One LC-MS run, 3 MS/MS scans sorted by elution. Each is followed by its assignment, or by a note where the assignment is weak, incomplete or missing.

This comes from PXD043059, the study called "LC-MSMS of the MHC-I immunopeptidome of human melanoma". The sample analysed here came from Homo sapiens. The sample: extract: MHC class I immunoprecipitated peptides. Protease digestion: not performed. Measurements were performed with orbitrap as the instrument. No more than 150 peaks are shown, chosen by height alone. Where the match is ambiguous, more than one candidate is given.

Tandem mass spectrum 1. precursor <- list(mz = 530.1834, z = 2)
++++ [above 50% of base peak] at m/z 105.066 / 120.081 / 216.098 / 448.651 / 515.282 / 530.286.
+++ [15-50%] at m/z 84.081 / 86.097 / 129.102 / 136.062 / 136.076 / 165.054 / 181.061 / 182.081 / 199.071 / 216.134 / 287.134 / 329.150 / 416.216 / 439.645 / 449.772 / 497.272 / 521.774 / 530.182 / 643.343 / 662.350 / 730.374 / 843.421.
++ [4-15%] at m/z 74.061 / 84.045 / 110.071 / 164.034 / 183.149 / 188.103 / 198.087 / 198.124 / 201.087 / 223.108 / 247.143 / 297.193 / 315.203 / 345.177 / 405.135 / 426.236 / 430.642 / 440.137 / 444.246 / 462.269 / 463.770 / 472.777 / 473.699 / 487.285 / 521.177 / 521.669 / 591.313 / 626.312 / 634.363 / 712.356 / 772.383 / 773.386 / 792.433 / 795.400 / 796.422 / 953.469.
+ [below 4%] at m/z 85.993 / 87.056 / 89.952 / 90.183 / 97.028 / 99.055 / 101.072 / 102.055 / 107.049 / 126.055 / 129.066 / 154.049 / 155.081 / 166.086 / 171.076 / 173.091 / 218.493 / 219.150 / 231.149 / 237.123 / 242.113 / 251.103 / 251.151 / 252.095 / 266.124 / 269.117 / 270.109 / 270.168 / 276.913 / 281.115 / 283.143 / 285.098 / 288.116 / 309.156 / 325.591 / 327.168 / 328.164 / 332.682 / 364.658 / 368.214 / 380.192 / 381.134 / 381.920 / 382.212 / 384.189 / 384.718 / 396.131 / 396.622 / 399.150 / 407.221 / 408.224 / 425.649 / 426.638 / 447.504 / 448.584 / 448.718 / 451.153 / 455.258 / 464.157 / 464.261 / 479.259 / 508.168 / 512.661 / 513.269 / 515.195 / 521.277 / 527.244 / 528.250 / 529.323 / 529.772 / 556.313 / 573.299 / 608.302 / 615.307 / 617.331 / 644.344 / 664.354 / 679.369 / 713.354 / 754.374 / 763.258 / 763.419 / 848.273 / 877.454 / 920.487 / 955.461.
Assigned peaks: 182.081 is y1, 155.081 is b2, 242.113 is b3, 329.150 is b4, 763.258 is b8, 521.177 is prec-H2O^2, 521.669 is prec-NH3^2, 530.182 is prec^2, 84.045 is imm. E-H2O, 102.055 is imm. E, 136.076 is imm. Y
Interpretation: GPSSCSEDDY
Match confidence: 0.35
Likely also present: SQAESKVFY, 2+, precursor 529.76. Ions: 216.098 is b2, 287.134 is b3, 556.313 is y4, 643.343 is y5, 730.374 is b7, 772.383 is y6, 843.421 is y7

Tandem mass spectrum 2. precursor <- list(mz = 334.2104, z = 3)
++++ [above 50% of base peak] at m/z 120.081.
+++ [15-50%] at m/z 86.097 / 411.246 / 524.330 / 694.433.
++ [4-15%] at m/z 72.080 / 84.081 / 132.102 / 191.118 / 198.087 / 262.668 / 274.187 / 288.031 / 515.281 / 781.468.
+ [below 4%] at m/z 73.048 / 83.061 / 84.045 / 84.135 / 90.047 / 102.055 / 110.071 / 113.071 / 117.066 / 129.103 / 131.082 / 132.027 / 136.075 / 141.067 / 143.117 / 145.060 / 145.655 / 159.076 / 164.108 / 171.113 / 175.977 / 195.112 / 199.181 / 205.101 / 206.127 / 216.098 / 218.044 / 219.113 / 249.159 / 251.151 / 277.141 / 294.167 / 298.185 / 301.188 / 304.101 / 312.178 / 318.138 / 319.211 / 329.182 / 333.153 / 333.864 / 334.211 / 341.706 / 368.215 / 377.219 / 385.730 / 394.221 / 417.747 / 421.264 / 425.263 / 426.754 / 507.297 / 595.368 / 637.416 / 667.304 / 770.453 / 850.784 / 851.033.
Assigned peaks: none made
Interpretation: none found

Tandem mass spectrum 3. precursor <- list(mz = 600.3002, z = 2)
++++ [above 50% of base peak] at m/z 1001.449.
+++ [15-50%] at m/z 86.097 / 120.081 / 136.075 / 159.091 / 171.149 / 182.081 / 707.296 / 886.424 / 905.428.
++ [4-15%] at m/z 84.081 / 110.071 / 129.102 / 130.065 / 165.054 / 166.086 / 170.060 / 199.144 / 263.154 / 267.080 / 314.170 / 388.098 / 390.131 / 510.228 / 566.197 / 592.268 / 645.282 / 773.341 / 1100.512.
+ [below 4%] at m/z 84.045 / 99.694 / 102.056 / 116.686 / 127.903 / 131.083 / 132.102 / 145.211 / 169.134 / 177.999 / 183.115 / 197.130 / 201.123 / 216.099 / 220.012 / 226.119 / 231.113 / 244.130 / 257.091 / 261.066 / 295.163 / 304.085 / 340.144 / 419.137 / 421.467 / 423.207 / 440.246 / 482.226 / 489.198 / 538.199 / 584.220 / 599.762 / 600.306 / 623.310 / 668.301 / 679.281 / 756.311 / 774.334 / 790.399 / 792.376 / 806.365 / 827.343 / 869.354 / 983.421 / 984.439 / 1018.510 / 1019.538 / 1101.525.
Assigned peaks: none made
Interpretation: no peptide assigned